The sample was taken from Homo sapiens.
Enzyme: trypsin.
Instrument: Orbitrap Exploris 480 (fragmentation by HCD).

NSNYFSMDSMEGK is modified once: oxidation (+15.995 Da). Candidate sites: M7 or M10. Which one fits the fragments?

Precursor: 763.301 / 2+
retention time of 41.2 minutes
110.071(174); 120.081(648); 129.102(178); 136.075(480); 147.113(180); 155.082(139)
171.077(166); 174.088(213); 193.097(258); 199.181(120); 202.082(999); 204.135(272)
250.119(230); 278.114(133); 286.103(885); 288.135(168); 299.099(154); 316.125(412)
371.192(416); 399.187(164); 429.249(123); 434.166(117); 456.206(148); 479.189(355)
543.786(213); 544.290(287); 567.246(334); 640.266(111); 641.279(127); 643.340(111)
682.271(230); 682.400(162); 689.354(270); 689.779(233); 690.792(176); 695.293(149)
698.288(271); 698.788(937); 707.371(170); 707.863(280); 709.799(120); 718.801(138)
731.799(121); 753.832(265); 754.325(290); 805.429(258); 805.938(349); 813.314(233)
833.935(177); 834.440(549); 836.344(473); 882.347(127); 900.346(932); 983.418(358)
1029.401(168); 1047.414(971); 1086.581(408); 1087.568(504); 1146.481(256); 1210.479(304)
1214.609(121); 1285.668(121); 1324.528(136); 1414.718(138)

The ions y5 at 567.246 and y6 at 682.271 fit M10 and not M7. The modification sits at M10, so the peptide is NSNYFSMDSM(ox)EGK.

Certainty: 99%
Matched peaks: 147.113 is y1 | 204.135 is y2 | 567.246 is y5 | 682.271 is y6 | 813.314 is y7 | 900.346 is y8 | 1047.414 is y9 | 1210.479 is y10 | 1324.528 is y11 | 202.082 is b2 | 316.125 is b3 | 479.189 is b4 | 129.102 is y1-H2O | 836.344 is y8-CH4SO | 983.418 is y9-CH4SO | 1029.401 is y9-H2O | 1146.481 is y10-CH4SO | 299.099 is b3-NH3 | 174.088 is a2 | 120.081 is immonium F | 136.075 is immonium Y